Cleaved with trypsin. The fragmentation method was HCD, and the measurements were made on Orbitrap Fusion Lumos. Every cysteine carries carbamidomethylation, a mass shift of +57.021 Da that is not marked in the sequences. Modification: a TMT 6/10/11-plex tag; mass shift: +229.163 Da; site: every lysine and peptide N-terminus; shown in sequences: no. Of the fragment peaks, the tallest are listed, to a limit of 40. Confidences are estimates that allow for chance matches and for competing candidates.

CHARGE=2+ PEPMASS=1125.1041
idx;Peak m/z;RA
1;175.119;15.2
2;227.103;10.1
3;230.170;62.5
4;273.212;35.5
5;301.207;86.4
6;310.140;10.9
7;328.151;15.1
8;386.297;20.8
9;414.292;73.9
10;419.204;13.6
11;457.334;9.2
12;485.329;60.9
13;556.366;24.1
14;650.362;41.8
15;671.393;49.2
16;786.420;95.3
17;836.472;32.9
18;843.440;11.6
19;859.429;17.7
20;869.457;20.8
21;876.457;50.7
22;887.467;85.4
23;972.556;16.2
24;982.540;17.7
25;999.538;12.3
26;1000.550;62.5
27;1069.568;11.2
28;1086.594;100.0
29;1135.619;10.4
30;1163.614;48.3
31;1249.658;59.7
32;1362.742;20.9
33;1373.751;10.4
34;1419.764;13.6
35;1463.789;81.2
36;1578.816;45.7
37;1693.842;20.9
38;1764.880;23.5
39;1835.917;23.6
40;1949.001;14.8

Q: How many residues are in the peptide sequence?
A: 18 residues.

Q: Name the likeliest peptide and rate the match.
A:
1. ALAADDTIYPLPETLNFR, probability 0.99

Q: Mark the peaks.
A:
175.119 → y1
650.362 → y5
876.457 → y7
1086.594 → y9
1249.658 → y10
1362.742 → y11
1463.789 → y12
1578.816 → y13
1693.842 → y14
1764.880 → y15
1835.917 → y16
1949.001 → y17
301.207 → b1
414.292 → b2
485.329 → b3
556.366 → b4
671.393 → b5
786.420 → b6
887.467 → b7
1000.550 → b8
1163.614 → b9
1373.751 → b11
419.204 → y3-17
859.429 → y7-17
1069.568 → y9-17
869.457 → b7-18
982.540 → b8-18
273.212 → a1
386.297 → a2
457.334 → a3
972.556 → a8
1135.619 → a9
227.103 → PE internal
310.140 → PET-18 internal
328.151 → PET internal
230.170 → intact tag

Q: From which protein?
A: Quinone oxidoreductase (Cryz, P47199), residues 107 to 124.

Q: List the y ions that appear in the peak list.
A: y1, y5, y7, y9, y10, y11, y12, y13, y14, y15, y16 and y17.

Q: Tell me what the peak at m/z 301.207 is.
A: m/z 301.207: b1, the first residue (A), charge 1+.